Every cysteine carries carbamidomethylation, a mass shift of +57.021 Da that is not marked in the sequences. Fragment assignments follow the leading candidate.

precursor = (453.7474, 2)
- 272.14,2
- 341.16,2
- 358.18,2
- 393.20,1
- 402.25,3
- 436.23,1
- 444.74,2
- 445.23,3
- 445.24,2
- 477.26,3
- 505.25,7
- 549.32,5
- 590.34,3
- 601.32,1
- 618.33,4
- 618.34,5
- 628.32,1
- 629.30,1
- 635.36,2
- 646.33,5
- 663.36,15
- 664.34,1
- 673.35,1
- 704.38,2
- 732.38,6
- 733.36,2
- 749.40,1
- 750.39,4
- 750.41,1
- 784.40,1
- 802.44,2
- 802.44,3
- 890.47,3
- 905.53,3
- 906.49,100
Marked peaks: 402.25 [y3 +INR] | 549.32 [y4 +F] | 663.36 [y5 +N] | 358.18 [b3 +SRN] | 505.25 [b4 +F] | 618.34 [b5 +I] | 732.38 [b6 +N] | 272.14 [y2-NH3] | 646.33 [y5-NH3] | 802.44 [y6-NH3] | 341.16 [b3-NH3] | 601.32 [b5-NH3] | 477.26 [a4] | 590.34 [a5] | 704.38 [a6] | 444.74 [precursor-H2O++] | 906.49 [precursor] | 445.24 [precursor-H2O++ M+1]
Best match: SRNFINR, 99%
Mass error: -3.2 ppm
Matched intensity: 83%
Source protein: PorT family protein (D1632_01150, A0A3M7LHW3)
Protein positions: 176-182
Peptide ends: one end was not made by the enzyme
Order taken from the database: S1-R2

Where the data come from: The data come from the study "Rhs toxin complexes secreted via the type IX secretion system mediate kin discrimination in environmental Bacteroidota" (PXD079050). Sample species: Chryseobacterium nematophagum. Recorded for this sample: material: culture supernatant (secreted proteins); time: overnight culture; extract: TCA precipitation. The digestion used trypsin. Instrument: timsTOF HT.